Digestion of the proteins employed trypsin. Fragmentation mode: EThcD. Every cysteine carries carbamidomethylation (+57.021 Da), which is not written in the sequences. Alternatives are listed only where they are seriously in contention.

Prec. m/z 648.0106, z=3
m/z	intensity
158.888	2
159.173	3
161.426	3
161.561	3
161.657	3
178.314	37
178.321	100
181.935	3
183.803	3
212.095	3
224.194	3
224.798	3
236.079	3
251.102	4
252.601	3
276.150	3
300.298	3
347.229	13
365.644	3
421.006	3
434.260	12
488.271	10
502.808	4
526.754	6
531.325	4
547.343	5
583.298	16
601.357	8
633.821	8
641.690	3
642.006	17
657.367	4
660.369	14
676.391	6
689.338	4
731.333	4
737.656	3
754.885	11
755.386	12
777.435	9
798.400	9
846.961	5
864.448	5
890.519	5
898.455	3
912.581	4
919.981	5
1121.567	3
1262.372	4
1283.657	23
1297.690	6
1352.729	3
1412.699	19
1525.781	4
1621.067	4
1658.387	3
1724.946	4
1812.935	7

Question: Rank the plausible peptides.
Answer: SYNFVDAAALLTELSTVK, probability 99%

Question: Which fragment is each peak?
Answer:
  251.102 b2
  347.229 y3
  434.260 y4
  531.325 z5
  547.343 y5
  642.006 p-H2O+++
  657.367 y13-H2O++
  660.369 z6
  676.391 y6
  777.435 y7
  890.519 y8
  919.981 z17++
  1283.657 c12
  1412.699 c13
  1525.781 c14
  1812.935 c17